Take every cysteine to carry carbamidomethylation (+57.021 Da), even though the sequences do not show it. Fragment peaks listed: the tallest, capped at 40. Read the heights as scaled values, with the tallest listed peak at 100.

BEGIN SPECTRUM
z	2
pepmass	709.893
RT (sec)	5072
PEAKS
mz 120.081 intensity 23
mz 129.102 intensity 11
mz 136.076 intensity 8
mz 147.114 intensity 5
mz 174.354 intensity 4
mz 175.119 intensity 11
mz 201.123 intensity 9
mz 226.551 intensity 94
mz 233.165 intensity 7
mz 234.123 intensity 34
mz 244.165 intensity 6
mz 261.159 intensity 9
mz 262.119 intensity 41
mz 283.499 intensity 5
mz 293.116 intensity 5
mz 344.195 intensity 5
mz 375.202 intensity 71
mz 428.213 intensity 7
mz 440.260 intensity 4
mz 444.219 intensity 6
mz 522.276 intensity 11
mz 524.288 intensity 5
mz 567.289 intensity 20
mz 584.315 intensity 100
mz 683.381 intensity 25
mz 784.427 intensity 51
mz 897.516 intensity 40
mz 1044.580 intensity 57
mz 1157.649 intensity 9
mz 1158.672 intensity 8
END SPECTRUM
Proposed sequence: NFLFLTVPPTNR
How sure: very strong
Next best: none close
Molecular formula: C67H103N17O17
Theoretical neutral mass: 1417.7718 Da
Intensity explained: 74%
Backbone bonds with an ion: 7 of 11
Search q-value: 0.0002
Peak identities:
ion	m/z
F immonium	120.081
y1	175.119
int. TV	201.123
int. FL-28	233.165
a2	234.123
int. FL	261.159
b2	262.119
b3	375.202
y8-18^2+	440.260
b4	522.276
y5-17	567.289
y5	584.315
y6	683.381
y7	784.427
y8	897.516
y9	1044.580

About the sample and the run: The biological source of the sample is Fomitopsis pinicola. Protease used: trypsin. The spectra were recorded on Orbitrap Exploris 480.